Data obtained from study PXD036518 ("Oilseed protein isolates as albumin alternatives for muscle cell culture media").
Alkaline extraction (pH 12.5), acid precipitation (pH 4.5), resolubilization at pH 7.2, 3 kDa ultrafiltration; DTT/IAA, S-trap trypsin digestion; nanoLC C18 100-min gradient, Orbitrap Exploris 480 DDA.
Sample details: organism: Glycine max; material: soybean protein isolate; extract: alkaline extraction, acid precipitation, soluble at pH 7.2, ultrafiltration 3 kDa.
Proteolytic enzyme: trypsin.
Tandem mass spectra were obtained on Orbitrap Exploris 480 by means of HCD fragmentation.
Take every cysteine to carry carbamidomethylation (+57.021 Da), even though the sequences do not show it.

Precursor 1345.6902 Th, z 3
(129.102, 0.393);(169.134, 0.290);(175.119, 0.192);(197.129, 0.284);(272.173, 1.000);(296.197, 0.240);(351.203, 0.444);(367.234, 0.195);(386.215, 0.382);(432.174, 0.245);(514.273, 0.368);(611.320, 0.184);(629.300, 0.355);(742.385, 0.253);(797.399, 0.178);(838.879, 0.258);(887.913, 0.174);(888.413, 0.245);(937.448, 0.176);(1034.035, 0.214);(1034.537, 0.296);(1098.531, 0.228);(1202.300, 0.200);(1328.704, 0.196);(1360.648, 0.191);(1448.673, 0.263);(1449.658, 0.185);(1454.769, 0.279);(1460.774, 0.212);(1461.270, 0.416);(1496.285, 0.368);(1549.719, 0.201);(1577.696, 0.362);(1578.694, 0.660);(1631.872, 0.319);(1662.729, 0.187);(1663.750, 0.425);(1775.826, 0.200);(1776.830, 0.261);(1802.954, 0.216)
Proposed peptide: unidentified
Measured neutral mass: 4034.049 Da